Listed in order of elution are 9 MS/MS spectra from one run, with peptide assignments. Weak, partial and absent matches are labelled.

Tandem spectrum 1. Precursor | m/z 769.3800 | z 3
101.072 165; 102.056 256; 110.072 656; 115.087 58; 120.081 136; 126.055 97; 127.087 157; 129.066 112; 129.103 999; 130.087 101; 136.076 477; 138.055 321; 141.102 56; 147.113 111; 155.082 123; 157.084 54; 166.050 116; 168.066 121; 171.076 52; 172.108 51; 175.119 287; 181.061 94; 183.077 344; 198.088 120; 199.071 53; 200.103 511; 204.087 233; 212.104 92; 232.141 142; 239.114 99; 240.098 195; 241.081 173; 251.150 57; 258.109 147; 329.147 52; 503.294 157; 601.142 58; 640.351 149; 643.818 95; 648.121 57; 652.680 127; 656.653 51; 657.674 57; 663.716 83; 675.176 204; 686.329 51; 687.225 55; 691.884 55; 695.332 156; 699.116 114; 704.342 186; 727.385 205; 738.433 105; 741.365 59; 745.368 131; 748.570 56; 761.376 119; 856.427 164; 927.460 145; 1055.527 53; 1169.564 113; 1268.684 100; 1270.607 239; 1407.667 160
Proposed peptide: AQEQQSLIHTNQAESHTAVGR selected as M+1
Certainty: fairly confident
Intensity explained: 43% | Bond coverage: 14 of 20 | Protein: Multimerin-1 (MMRN1, Q13201)
Peak annotations:
101.072: imm. Q
102.056: imm. E
110.072: imm. H
172.108: a2
175.119: y1
183.077: b2-NH3
200.103: b2
232.141: y2
329.147: b3
503.294: y5
640.351: y6
695.332: y13-H2O 2+
704.342: y13 2+
727.385: y7
745.368: y20 3+
856.427: y8
927.460: y9
1055.527: y10
1169.564: y11
1270.607: y12
1407.667: y13

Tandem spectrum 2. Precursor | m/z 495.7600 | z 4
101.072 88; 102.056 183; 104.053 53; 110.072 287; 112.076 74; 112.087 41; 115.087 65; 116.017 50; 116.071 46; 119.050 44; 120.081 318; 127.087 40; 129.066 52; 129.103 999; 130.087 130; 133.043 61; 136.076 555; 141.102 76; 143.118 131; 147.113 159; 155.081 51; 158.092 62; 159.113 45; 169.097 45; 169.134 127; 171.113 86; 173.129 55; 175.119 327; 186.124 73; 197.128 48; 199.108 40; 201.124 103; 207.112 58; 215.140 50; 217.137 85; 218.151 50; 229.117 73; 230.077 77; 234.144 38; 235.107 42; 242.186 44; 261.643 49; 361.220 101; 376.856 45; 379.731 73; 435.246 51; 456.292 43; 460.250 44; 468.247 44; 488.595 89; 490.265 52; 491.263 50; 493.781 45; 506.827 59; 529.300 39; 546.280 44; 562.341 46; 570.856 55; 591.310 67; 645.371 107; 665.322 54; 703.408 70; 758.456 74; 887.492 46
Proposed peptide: KLENC(cam)NYAVELGKNQAK selected as M+1
Certainty: fairly confident
Intensity explained: 45% | Bond coverage: 9 of 16
Peak annotations:
101.072: imm. Q
102.056: imm. E
129.103: y1-H2O
130.087: y1-NH3
133.043: imm. C(cam)
136.076: imm. Y
147.113: y1
201.124: y2-NH3
218.151: y2
242.186: b2
379.731: y7 2+
435.246: y8-H2O 2+
460.250: y4
468.247: b4-NH3
493.781: y9 2+
529.300: y10 2+
645.371: y6
758.456: y7
887.492: y8

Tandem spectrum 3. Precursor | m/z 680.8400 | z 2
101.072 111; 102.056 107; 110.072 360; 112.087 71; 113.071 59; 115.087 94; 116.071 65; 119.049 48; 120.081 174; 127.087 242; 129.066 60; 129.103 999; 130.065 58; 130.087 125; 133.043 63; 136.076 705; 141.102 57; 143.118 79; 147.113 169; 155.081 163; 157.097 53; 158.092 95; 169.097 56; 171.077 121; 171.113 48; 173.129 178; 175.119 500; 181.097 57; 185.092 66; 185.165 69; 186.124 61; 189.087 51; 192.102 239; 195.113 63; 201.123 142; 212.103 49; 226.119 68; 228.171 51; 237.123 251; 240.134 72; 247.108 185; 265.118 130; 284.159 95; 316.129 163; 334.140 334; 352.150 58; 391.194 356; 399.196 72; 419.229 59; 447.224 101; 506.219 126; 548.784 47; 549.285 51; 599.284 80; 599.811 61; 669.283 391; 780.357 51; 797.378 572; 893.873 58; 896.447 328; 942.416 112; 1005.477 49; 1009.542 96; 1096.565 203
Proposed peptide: YTSLVKYDSER
Certainty: confident
Intensity explained: 55% | Bond coverage: 8 of 10 | Protein: Refilin-B (RFLNB, Q8N5W9)
Peak annotations:
102.056: imm. E
112.087: imm. R-NH3
136.076: imm. Y
158.092: y1-NH3
171.077: int TS-H2O
173.129: int SL-CO
175.119: y1
189.087: int TS
201.123: int SL
228.171: int VK
237.123: a2
247.108: b2-H2O
265.118: b2
334.140: b3-H2O
352.150: b3
391.194: y3
399.196: y6 2+
419.229: b7-H2O 2+
447.224: b4-H2O
506.219: y4
548.784: y9 2+
549.285: y9 2+ M+1
669.283: y5
780.357: y6-NH3
797.378: y6
896.447: y7
1009.542: y8
1096.565: y9

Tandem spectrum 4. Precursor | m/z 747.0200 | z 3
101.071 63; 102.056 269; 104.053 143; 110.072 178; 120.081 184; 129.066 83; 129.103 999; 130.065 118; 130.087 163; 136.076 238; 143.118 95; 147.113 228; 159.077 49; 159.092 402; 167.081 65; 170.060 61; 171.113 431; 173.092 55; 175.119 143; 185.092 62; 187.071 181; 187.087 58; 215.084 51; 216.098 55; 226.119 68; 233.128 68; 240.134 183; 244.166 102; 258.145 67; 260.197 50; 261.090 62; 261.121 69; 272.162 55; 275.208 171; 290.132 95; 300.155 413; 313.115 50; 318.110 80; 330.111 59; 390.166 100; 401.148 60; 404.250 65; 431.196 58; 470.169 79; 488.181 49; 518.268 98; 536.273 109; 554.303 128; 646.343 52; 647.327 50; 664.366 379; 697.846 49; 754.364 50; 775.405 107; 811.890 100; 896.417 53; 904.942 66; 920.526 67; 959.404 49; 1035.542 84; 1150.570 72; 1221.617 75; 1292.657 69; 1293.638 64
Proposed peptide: LGEMWN(deam)NTAADDKQPYEKK
Certainty: leaning
Alternative assignments: LGEMWNN(deam)TAADDKQPYEKK, doubtful; LGEMWNNTAADDKQPYEKK selected as M+1, doubtful
Protein: High mobility group protein B1 (HMGB1, P09429)
Peak annotations, taking the likeliest candidate:
101.071: imm. Q
102.056: imm. E
104.053: imm. M
129.103: y1-H2O
130.087: y1-NH3
136.076: imm. Y
143.118: a2
147.113: y1
159.077: int GE-CO
159.092: imm. W
171.113: b2
173.092: int TA
187.071: int GE
216.098: int NT
226.119: int QP
240.134: int EK-H2O
258.145: int EK
261.090: int EM
272.162: a3
275.208: y2
300.155: b3
318.110: int GEM
390.166: int PYE
404.250: y3
431.196: b4
518.268: y8 2+
664.366: y5
754.364: y13 2+
775.405: y6-NH3
811.890: y14 2+
896.417: y15-NH3 2+
904.942: y15 2+
920.526: y7
1035.542: y8
1150.570: y9
1221.617: y10
1292.657: y11

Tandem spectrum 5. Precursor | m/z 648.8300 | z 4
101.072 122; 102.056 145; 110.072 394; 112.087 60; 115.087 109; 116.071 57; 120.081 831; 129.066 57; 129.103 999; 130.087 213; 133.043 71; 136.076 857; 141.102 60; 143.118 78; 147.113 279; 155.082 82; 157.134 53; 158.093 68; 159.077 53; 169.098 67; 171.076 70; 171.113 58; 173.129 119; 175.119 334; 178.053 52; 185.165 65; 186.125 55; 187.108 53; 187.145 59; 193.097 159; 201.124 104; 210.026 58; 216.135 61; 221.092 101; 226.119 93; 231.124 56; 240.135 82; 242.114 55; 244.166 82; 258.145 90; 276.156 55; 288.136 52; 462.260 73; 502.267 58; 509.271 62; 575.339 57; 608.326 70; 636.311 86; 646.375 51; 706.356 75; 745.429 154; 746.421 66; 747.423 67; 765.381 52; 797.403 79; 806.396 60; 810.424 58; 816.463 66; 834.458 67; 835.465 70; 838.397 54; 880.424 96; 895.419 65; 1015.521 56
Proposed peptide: YGFREGQGLGKHEQ(deam)GLSTALSVEK
Certainty: leaning
Alternative assignments: YGFREGQGLGKHEQGLSTALSVEK selected as M+1, doubtful; YGFREGQ(deam)GLGKHEQGLSTALSVEK, doubtful
Protein: Splicing factor 45 (RBM17, Q96I25)
Peak annotations, taking the likeliest candidate:
101.072: imm. Q
102.056: imm. E
110.072: imm. H
112.087: imm. R-NH3
120.081: imm. F
129.103: y1-H2O
130.087: y1-NH3
136.076: imm. Y
143.118: int GL-CO
147.113: y1
169.098: int SV-H2O
171.113: int GL
173.129: int LS-CO
186.125: int GK
187.108: int SV
193.097: a2
201.124: int LS
221.092: b2
258.145: y2-H2O
276.156: y2
462.260: y4
575.339: y5
646.375: y6
747.423: y7
810.424: y23 3+
834.458: y8
835.465: y8 M+1
838.397: b7
895.419: b8

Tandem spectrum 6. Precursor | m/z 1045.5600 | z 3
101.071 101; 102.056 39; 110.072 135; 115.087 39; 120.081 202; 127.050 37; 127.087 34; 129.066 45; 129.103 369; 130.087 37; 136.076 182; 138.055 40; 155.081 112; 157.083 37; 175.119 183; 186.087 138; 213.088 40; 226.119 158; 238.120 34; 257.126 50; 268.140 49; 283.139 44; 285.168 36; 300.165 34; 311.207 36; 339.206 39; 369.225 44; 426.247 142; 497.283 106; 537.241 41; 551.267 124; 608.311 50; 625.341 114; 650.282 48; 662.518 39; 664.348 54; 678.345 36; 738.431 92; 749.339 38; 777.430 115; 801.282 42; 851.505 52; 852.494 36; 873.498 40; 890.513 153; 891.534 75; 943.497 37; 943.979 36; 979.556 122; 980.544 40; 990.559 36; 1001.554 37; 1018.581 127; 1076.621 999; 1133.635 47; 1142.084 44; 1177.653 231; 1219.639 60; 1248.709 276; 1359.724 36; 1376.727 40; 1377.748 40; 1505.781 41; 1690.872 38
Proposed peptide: QRHELLLGAGSGPGAGQQQATPGALLQAGPPR selected as M+1
Certainty: fairly confident
Intensity explained: 70% | Bond coverage: 18 of 31 | Protein: U5 small nuclear ribonucleoprotein 40 kDa protein (SNRNP40, Q96DI7)
Peak annotations:
101.071: a1
102.056: imm. E
110.072: imm. H
127.087: int GP-CO
129.066: int GA
155.081: int GP
175.119: y1
186.087: int GQ
226.119: int PGA
257.126: int QQ
268.140: b2-NH3
283.139: int GPGA
285.168: b2
369.225: y3
426.247: y4
497.283: y5
551.267: b4
608.311: y6-NH3
625.341: y6
664.348: b5
738.431: y7
777.430: b6
851.505: y8
873.498: b7-NH3
890.513: b7
943.497: b19 2+
979.556: y10
1001.554: b9-NH3
1018.581: b9
1076.621: y11
1142.084: b24 2+
1177.653: y12
1219.639: b12
1248.709: y13
1359.724: y14-NH3

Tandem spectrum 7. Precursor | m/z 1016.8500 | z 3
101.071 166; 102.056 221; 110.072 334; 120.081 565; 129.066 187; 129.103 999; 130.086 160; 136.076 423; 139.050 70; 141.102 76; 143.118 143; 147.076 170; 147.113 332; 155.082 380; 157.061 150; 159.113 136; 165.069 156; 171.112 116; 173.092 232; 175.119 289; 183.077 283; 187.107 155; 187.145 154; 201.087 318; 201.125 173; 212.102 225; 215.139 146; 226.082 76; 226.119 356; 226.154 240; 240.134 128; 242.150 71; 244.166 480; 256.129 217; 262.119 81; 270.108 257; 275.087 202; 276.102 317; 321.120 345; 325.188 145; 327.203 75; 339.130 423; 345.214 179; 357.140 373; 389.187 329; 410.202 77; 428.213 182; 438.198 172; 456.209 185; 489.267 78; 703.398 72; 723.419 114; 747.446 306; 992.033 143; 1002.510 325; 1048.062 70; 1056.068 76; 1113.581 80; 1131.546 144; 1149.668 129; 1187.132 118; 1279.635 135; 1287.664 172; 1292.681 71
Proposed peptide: EASSVSDFN(deam)QNFEVPNRIIEIANKTPK
Certainty: tentative
Alternative assignments: EASSVSDFNQ(deam)NFEVPNRIIEIANKTPK, doubtful; EASSVSDFNQN(deam)FEVPNRIIEIANKTPK, doubtful
Same sequence; the site is what is uncertain.
Protein: Myeloid cell nuclear differentiation antigen (MNDA, P41218)
Peak annotations, taking the likeliest candidate:
101.071: imm. Q
102.056: a1
120.081: imm. F
129.103: y1-H2O
130.086: y1-NH3
147.113: y1
173.092: a2
183.077: b2-H2O
201.087: b2
226.154: y2-H2O
244.166: y2
270.108: b3-H2O
327.203: y3-H2O
345.214: y3
357.140: b4-H2O
428.213: int EIAN
456.209: b5-H2O
723.419: int PNRIIE
747.446: y13 2+
1187.132: y20 2+

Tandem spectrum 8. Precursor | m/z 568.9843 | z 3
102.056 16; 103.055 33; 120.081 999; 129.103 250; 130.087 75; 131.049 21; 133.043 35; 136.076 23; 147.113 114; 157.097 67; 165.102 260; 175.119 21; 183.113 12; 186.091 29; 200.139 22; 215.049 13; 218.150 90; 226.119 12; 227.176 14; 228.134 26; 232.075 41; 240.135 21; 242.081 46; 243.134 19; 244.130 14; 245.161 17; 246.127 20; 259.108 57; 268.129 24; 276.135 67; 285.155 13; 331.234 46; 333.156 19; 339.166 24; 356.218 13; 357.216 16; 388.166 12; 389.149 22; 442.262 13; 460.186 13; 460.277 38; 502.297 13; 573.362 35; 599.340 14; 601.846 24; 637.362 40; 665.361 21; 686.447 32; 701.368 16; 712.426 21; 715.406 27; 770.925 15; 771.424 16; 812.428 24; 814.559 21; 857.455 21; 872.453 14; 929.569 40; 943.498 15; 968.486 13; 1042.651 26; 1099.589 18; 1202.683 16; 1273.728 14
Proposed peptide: FQGVAC(cam)LDKLIELAK
Certainty: confident
Intensity explained: 74% | Bond coverage: 12 of 14 | Protein: Myeloid cell nuclear differentiation antigen (MNDA, P41218)
Peak annotations:
102.056: imm. E
120.081: imm. F
129.103: y1-H2O
130.087: y1-NH3
133.043: imm. C(cam)
147.113: y1
157.097: int GV
200.139: y2-H2O
218.150: y2
227.176: int LI
228.134: int GVA
232.075: int AC(cam)
243.134: int IE
244.130: int DK
259.108: b2-NH3
276.135: b2
285.155: int QGV
331.234: y3
333.156: b3
356.218: int LIE
357.216: int LDK
388.166: int GVAC(cam)
389.149: int C(cam)LD
442.262: y4-H2O
460.186: int AC(cam)LD
460.277: y4
573.362: y5
601.846: y10 2+
637.362: y11 2+
686.447: y6
715.406: y13 2+
929.569: y8
1042.651: y9
1202.683: y10
1273.728: y11

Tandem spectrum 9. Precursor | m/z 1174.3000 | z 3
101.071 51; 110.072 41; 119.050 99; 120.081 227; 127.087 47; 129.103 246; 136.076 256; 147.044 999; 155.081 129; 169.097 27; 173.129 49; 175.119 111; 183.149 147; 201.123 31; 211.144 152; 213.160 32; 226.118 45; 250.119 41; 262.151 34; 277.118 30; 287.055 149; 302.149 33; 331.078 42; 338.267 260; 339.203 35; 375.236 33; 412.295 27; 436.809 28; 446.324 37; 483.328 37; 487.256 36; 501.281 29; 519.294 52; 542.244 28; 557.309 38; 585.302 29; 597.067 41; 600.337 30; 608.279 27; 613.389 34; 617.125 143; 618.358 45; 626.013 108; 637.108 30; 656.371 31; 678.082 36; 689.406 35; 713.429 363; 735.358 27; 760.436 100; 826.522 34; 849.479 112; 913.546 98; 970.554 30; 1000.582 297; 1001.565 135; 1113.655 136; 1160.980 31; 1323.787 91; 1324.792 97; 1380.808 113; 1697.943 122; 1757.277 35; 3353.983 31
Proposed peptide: NYKLVAAPLFELYDNAPGYGPIISSLPQLLSR selected as M+1
Certainty: leaning
Alternative assignments: NYKLVAAPLFELYDN(deam)APGYGPIISSLPQLLSR, doubtful
Either deamidation, or the instrument picked a heavier isotope.
Protein: Cleavage and polyadenylation specificity factor subunit 5 (NUDT21, O43809)
Peak annotations, taking the likeliest candidate:
101.071: imm. Q
120.081: imm. F
136.076: imm. Y
175.119: y1
226.118: int APG
250.119: a2
262.151: y2
339.203: int LPQ
375.236: y3
487.256: int PLFE
501.281: b4-H2O
519.294: b4
585.302: int PGYGPI
600.337: int PLFEL
618.358: b5
689.406: b6
713.429: y6
760.436: b7
826.522: y7
849.479: y16 2+
913.546: y8
970.554: b9
1000.582: y9
1113.655: y10
1323.787: y12
1324.792: y12 M+1
1380.808: y13
1697.943: y16

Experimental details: In terms of species, the sample is from Homo sapiens. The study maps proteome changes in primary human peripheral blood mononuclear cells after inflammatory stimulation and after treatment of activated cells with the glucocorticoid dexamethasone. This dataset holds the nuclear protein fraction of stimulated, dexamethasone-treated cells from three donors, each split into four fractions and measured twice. The sample: material: peripheral blood mononuclear cells; treatment: inflammatory stimulation plus dexamethasone; extract: nuclear proteins; method: Q Exactive LC-MS/MS. Digestion was done with trypsin. Fragment ions were generated by HCD.